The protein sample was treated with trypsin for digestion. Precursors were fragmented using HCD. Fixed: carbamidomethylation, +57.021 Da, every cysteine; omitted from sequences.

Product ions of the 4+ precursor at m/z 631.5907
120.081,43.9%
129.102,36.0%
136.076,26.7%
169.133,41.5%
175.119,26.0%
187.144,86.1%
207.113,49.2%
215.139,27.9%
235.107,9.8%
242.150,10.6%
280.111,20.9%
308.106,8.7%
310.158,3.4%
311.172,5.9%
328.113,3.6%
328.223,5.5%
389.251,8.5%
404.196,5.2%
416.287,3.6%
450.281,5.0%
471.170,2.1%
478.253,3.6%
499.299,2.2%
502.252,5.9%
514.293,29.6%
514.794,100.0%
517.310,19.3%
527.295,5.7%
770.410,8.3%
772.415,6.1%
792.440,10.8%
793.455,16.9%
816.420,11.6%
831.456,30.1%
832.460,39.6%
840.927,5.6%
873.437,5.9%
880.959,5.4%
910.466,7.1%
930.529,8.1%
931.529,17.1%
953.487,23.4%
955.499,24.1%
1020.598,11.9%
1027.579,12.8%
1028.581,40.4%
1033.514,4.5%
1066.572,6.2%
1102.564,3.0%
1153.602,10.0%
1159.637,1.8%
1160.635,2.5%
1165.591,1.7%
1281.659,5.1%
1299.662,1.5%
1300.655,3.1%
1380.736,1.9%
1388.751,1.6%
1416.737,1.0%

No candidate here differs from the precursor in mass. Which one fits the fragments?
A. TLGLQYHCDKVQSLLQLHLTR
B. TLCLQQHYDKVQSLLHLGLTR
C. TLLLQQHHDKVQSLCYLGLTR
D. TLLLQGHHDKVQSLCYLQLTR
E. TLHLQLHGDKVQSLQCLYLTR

Candidate D. Matching the b and y ions to the spectrum gives 4 for A, 4 for B, 5 for C, 13 for D and 10 for E.

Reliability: 99%
Fragment assignments: 136.08 = Imm-Y, 175.12 = y1, 187.14 = a2, 215.14 = b2, 328.22 = b3, 389.25 = y3, 499.30 = y4-H2O, 517.31 = y4, 770.41 = y19^3+, 793.46 = y6, 880.96 = y14^2+, 953.49 = y7, 1033.51 = y17-NH3^2+, 1066.57 = y8, 1153.60 = y9, 1281.66 = y10, 1380.74 = y11